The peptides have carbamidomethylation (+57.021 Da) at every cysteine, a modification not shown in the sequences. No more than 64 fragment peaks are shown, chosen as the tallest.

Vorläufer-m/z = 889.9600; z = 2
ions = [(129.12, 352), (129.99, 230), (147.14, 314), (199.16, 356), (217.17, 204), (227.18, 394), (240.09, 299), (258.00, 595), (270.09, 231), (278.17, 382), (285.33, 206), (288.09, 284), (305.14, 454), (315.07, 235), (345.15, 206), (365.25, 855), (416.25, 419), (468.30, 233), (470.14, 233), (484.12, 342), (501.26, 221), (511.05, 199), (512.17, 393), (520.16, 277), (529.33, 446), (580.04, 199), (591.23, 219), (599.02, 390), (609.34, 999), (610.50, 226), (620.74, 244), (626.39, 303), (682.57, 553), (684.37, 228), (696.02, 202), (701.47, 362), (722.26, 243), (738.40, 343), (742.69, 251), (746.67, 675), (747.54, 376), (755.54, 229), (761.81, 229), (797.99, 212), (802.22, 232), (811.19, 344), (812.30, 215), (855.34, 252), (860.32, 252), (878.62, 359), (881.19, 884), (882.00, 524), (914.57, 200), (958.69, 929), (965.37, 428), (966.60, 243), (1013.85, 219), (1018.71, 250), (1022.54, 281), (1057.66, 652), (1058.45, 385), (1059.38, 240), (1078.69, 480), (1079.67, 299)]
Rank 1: ASEQLGDISRLPFSMK
Assignment confidence: very high
Alternative assignments: none
Modifications: none; Calculated monoisotopic mass: 1777.9033 Da; Precursor error: +1.2 ppm; Matched intensity: 44%; Bonds covered: 12 of 15; Measured neutral mass: 1777.905 Da
What each peak is: y_1-18 = 129.12, y_1 = 147.14, b_3-18 = 270.09, y_2 = 278.17, b_3 = 288.09, y_3 = 365.25, b_4 = 416.25, a_5 = 501.26, y_4 = 512.17, b_5 = 529.33, y_5 = 609.34, y_5 isotope = 610.50, y_12^2+ = 682.57, b_7-17 = 684.37, b_7 = 701.47, y_13^2+ = 746.67, y_14^2+ = 811.19, y_7 = 878.62, parent-18^2+ = 881.19, b_10 = 1057.66, y_9 = 1078.69, y_9 isotope = 1079.67

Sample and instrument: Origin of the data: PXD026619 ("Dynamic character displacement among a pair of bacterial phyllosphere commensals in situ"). Species in the dataset: Rhizobium sp. Leaf68 and Sphingomonas sp. Leaf257. Cell pellets lysed in urea with sonication, reduced, alkylated, trypsin digested, C18 desalted; analysed by nanoUPLC on Orbitrap Fusion Tribrid, 3% ACN/0.1% FA resolubilization. Proteolytic enzyme: trypsin. Spectra were acquired by HCD fragmentation; the instrument was Orbitrap Fusion. The fragment scans are low resolution (about ±0.5 m/z).